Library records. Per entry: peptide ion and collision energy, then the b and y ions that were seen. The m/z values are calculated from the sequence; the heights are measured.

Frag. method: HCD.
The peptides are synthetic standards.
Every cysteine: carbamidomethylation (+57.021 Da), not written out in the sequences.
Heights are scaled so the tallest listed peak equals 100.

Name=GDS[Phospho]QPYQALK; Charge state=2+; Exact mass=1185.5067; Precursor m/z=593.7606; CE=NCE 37
mass | RelativeIntensity | Annotation
---: | ---: | ---:
147.113 | 41 | y1
173.056 | 22 | b2
260.197 | 15 | y2
331.234 | 23 | y3
340.054 | 3 | b3
360.208 | 11 | y6^2
459.293 | 18 | y4
507.736 | 3 | y8^2
622.356 | 18 | y5
719.409 | 100 | y6
//

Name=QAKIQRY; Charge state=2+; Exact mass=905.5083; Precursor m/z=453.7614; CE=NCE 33
mass | RelativeIntensity | Annotation
---: | ---: | ---:
200.103 | 8 | b2
338.182 | 18 | y2
354.214 | 29 | y5^2
363.224 | 67 | b6^2
389.732 | 9 | y6^2
441.282 | 5 | b4
466.241 | 87 | y3
579.325 | 100 | y4
707.420 | 79 | y5
778.457 | 19 | y6
//

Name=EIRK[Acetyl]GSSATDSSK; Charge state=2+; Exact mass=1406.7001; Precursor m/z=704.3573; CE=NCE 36
mass | RelativeIntensity | Annotation
---: | ---: | ---:
147.113 | 44 | y1
234.145 | 34 | y2
321.177 | 50 | y3
436.204 | 15 | y4
537.251 | 13 | y5
626.362 | 7 | b5
639.836 | 27 | y12^2
713.394 | 6 | b6
800.426 | 8 | b7
839.374 | 12 | y9
871.463 | 23 | b8
972.511 | 15 | b9
1087.538 | 100 | b10
1174.570 | 22 | b11
1261.602 | 20 | b12
//

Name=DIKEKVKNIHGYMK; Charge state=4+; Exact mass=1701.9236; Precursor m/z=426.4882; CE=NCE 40
mass | RelativeIntensity | Annotation
---: | ---: | ---:
147.113 | 100 | y1
229.118 | 7 | b2
278.153 | 51 | y2
318.152 | 18 | y5^2
357.213 | 14 | b3
421.579 | 6 | b11^3
441.217 | 13 | y3
486.256 | 10 | b4
492.278 | 9 | y12^3
495.763 | 18 | y8^2
498.238 | 47 | y4
545.297 | 6 | y9^2
609.345 | 11 | y10^2
614.351 | 5 | b5
635.297 | 27 | y5
673.866 | 10 | y11^2
713.396 | 8 | b12^2
748.381 | 9 | y6
862.424 | 16 | y7
990.519 | 8 | y8
1089.587 | 5 | y9
//

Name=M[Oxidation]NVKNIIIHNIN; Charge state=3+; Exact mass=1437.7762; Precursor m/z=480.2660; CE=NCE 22
mass | RelativeIntensity | Annotation
---: | ---: | ---:
133.061 | 53 | y1
246.145 | 3 | y2
262.086 | 4 | b2
302.150 | 2 | b5^2
358.692 | 18 | b6^2
361.154 | 3 | b3
362.211 | 4 | y6^2
415.234 | 10 | b7^2
489.249 | 3 | b4
497.247 | 5 | y4
539.822 | 2 | y9^2
540.305 | 9 | b9^2
597.327 | 63 | b10^2
603.292 | 24 | b5
610.331 | 63 | y5
646.378 | 4 | y11^2
653.869 | 100 | b11^2
716.376 | 58 | b6
723.415 | 26 | y6
829.460 | 4 | b7
//

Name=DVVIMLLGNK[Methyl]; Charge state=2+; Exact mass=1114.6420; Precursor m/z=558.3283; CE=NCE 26
mass | RelativeIntensity | Annotation
---: | ---: | ---:
215.103 | 79 | b2
275.171 | 4 | y2
314.171 | 64 | b3
332.193 | 26 | y3
345.204 | 5 | y6^2
401.746 | 5 | y7^2
427.255 | 19 | b4
445.277 | 24 | y4
451.281 | 5 | y8^2
558.361 | 44 | y5
671.380 | 9 | b6
689.401 | 97 | y6
784.464 | 2 | b7
802.486 | 100 | y7
901.554 | 61 | y8
//

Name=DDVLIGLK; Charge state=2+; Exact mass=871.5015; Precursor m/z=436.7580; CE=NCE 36
mass | RelativeIntensity | Annotation
---: | ---: | ---:
147.113 | 68 | y1
231.061 | 62 | b2
260.197 | 26 | y2
317.218 | 100 | y3
330.130 | 21 | b3
430.302 | 71 | y4
443.214 | 2 | b4
543.386 | 59 | y5
642.455 | 22 | y6
757.482 | 3 | y7
//

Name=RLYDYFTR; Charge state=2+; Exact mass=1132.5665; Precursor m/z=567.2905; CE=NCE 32
mass | RelativeIntensity | Annotation
---: | ---: | ---:
175.119 | 35 | y1
270.192 | 3 | b2
276.167 | 3 | y2
433.256 | 3 | b3
480.235 | 3 | b7^2
489.240 | 2 | y7^2
548.283 | 100 | b4
586.298 | 89 | y4
701.325 | 9 | y5
711.346 | 26 | b5
858.414 | 22 | b6
864.389 | 25 | y6
959.462 | 14 | b7
977.473 | 34 | y7
//